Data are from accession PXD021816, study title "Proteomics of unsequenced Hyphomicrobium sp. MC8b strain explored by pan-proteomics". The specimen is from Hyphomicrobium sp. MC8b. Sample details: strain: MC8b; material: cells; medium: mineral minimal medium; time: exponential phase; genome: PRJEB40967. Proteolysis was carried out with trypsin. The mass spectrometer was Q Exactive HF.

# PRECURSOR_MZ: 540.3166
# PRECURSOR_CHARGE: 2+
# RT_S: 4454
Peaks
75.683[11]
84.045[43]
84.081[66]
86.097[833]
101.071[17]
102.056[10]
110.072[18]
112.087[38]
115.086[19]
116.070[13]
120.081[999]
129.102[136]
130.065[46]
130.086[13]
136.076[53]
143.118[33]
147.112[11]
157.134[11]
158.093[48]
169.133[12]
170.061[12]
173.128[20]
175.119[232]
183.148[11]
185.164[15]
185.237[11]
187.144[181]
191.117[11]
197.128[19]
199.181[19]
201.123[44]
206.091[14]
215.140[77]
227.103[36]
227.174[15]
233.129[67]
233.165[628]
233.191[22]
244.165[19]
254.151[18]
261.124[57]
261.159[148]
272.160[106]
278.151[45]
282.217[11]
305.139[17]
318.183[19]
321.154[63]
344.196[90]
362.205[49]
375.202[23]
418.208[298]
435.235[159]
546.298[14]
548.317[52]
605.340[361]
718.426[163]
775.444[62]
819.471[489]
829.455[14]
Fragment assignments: 175.119 [y1 +R] | 435.235 [y3 +PY] | 548.317 [y4 +L] | 605.340 [y5 +G] | 718.426 [y6 +L] | 819.471 [y7 +T] | 261.159 [b2 +FI] | 362.205 [b3 +T] | 158.093 [y1-NH3] | 321.154 [y2-NH3] | 418.208 [y3-NH3] | 344.196 [b3-H2O] | 233.165 [a2] | 187.144 [int. IT-CO] | 197.128 [int. IT-H2O] | 215.140 [int. IT] | 233.129 [int. PY-CO] | 254.151 [int. TLG-H2O] | 261.124 [int. PY] | 272.160 [int. TLG] | 86.097 [Imm-L/I] | 112.087 [Imm-R-NH3] | 120.081 [Imm-F] | 136.076 [Imm-Y]
Matches:
1. FITLGLPYR 0.99
Calculated monoisotopic mass: 1078.6175 Da
Share of listed intensity explained: 85%
Cleavages seen: 6 of 8
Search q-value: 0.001
Neutral mass: 1078.619 Da